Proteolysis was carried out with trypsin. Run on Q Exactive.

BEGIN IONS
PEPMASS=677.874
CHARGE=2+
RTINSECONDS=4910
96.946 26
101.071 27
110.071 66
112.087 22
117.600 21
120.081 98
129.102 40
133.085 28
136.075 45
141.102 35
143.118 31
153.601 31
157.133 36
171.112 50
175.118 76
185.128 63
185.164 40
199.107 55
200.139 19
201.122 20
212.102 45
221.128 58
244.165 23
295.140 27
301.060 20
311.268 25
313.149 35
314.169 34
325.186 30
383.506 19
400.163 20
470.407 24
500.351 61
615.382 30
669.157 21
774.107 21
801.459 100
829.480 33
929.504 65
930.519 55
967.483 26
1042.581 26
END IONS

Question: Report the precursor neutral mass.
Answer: 1353.733 Da, which is the difference m/z − 1.00728 multiplied by 2.

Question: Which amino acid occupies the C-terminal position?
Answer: Arginine (R).

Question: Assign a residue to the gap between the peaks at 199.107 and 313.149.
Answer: Difference 114.042, in line with asparagine (N) (residue mass 114.043).

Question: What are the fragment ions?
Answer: y1 (175.118), y4 (500.351), y5 (615.382), y6 (801.459), y7 (929.504), b2 (199.107), b3 (313.149), b3-H2O (295.140), a2 (171.112), int. PNL (325.186), immonium Q (101.071), immonium R-NH3 (112.087)

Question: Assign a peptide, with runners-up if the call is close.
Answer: TPNLQWDLVLR
Probability: 0.99

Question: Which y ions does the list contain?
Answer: y1, y4, y5, y6 and y7.